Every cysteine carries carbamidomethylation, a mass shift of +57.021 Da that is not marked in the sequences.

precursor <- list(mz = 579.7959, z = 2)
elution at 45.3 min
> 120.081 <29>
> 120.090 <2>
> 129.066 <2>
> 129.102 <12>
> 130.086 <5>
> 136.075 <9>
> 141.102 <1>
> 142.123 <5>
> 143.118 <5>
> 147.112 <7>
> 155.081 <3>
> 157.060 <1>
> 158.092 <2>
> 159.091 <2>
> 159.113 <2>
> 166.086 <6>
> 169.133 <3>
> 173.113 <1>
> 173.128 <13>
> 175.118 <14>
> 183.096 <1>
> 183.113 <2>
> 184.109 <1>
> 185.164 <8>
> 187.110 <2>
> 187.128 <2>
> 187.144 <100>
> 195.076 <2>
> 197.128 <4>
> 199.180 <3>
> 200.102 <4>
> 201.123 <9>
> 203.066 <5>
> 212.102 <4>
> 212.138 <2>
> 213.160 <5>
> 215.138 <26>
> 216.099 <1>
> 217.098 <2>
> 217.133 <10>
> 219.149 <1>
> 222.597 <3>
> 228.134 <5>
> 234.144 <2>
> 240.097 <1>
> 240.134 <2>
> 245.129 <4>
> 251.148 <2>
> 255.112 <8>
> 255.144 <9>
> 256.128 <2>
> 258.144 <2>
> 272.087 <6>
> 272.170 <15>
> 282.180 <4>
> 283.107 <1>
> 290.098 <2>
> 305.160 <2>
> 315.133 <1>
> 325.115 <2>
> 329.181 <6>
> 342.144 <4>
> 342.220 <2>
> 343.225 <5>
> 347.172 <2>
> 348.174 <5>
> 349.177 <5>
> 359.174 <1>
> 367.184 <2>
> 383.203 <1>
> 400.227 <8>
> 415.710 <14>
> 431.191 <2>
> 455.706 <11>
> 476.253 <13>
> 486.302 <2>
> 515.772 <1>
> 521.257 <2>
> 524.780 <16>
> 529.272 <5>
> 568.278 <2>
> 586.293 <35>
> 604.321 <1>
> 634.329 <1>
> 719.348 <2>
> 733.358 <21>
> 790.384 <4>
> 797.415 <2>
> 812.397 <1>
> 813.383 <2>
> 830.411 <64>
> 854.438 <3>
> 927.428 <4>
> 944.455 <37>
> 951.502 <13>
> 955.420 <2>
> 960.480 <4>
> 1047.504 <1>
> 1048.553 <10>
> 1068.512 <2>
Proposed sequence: TINPFGEQPR
Match confidence: 99%
Other contenders: n/a
PTMs: none | Calculated monoisotopic mass: 1157.5829 Da | Share of listed intensity explained: 60% | Bonds covered: 8 of 9 | Measured neutral mass: 1157.577 Da | Residues whose order the peaks leave open: T1-I2
Identified fragments:
  175.118 y1
  272.170 y2
  400.227 y3
  529.272 y4
  586.293 y5
  733.358 y6
  367.184 y6^2
  830.411 y7
  415.710 y7^2
  944.455 y8
  215.138 b2
  329.181 b3
  158.092 y1-NH3
  255.144 y2-NH3
  383.203 y3-NH3
  568.278 y5-H2O
  812.397 y7-H2O
  813.383 y7-NH3
  927.428 y8-NH3
  197.128 b2-H2O
  187.144 a2
  184.109 int(NP-CO)
  212.102 int(NP)
  217.133 int(PF-CO)
  228.134 int(IN)
  245.129 int(PF)
  431.191 int(PFGE)
  120.081 Imm-F

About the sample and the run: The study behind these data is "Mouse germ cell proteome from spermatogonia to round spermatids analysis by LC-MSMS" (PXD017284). Organism of origin: Mus musculus. Enzymatic digestion was performed using trypsin. Fragment spectra were generated by HCD and measured on Q Exactive HF.